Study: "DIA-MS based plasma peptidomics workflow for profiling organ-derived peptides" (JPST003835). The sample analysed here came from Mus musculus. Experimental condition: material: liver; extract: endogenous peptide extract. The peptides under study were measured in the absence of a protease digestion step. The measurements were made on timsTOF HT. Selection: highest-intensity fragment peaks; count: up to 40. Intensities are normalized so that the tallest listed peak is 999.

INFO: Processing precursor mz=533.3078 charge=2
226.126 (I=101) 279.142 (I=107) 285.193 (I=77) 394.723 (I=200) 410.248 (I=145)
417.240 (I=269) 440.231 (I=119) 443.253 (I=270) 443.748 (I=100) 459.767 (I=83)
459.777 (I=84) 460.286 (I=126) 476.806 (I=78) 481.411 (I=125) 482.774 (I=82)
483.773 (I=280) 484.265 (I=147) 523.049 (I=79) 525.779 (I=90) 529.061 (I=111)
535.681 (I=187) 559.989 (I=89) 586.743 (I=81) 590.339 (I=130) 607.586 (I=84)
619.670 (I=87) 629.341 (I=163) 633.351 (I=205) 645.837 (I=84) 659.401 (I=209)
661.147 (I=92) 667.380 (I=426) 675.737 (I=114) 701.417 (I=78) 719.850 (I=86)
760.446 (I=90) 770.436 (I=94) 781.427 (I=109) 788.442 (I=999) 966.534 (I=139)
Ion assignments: 667.380 [y(6)], 483.773 [y(9)^2+], 417.240 [b(8)^2+], 633.351 [b(6)], 966.534 [y(9)], 781.427 [y(7)], 285.193 [b(3)]
Putative IDs:
* VGKNPHLSLT (high, 99%)
Calculated monoisotopic mass: 1064.5978 Da | Precursor mass error: +3.0 ppm | Matched intensity: 24% | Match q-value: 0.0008 | Order taken from the database: G2-K3, P5-H6, L7-S8, L9-T10